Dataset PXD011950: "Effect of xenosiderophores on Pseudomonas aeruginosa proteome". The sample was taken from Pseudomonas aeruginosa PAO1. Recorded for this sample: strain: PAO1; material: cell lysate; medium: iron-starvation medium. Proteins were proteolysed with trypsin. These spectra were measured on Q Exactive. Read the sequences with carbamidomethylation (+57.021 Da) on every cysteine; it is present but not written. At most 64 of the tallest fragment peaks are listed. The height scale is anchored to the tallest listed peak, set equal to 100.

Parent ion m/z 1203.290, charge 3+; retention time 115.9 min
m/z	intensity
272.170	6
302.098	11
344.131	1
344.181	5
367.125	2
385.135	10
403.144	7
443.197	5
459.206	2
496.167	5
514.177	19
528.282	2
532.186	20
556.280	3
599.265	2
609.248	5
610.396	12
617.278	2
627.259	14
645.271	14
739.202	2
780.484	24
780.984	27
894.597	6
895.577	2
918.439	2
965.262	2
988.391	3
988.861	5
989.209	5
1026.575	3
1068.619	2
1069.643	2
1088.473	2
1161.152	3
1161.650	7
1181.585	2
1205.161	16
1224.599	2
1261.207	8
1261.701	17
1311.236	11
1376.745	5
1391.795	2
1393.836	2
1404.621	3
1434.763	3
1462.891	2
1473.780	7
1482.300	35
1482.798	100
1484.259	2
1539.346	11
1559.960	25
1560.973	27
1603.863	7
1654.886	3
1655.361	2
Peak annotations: y2+ (272.170); y5+ (610.396); y8+ (894.597); y14+ (1462.891); y15+ (1559.960); y15++ (780.484); y23++ (1161.152); y25++ (1261.207); y29++ (1482.300); b3+ (302.098); b4+ (403.144); b5+ (532.186); b6+ (645.271); b9+ (988.391); y29-NH3++ (1473.780); b4-H2O+ (385.135); b5-H2O+ (514.177); b6-H2O+ (627.259); a6+ (617.278); int. TEL (344.181); int. PDMV (443.197); int. PDMVI (556.280); y15++ 13C (780.984); y23++ 13C (1161.650); y25++ 13C (1261.701); y29++ 13C (1482.798); y15+ 13C (1560.973)
ID: DGETELPDMVISGESTSATQPPGVTTLGKVPLKPR (90%)
Elemental formula: C155H259N41O55S | Monoisotopic mass: 3606.8451 Da | Intensity explained: 78% | From protein: Fe(3+)-pyochelin receptor (fptA, P42512) | Location: 43-77 | Precursor neutral mass: 3606.848 Da | Residues the ladder does not order: D1-E3, P7-M9, I11-S12, G13-Q20, P22-L27, G28-V30, P31-K33, P34-R35